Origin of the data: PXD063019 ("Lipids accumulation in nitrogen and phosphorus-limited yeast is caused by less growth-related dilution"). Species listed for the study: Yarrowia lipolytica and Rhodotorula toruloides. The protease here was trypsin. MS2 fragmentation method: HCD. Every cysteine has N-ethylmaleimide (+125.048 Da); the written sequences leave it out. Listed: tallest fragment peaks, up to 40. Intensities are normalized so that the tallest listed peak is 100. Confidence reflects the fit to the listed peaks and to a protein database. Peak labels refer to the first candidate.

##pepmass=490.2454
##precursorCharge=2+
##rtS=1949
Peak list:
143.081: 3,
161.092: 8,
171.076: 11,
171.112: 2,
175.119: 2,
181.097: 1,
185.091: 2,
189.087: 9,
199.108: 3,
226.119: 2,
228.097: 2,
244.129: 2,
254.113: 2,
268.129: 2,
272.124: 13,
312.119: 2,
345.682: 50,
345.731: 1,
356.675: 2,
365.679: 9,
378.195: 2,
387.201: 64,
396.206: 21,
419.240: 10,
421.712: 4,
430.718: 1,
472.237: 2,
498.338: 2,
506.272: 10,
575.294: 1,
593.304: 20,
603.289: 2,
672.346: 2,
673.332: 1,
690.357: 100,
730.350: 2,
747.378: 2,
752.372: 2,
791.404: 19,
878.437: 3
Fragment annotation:
161.092 → a2
171.076 → b2-H2O
171.112 → int(TP-CO)
175.119 → y1
181.097 → int(TP-H2O)
185.091 → int(PS)
189.087 → b2
199.108 → int(TP)
272.124 → b3-H2O
345.682 → y6++
387.201 → y7-H2O++
396.206 → y7++
419.240 → y3
430.718 → y8-H2O++
506.272 → y4
575.294 → y5-H2O
593.304 → y5
672.346 → y6-H2O
673.332 → y6-NH3
690.357 → y6
791.404 → y7
878.437 → y8
Match: TSTPSSPFR
Confidence: 0.99
PTMs: none
Bond coverage: 7 of 8
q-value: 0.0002
Measured neutral mass: 978.476 Da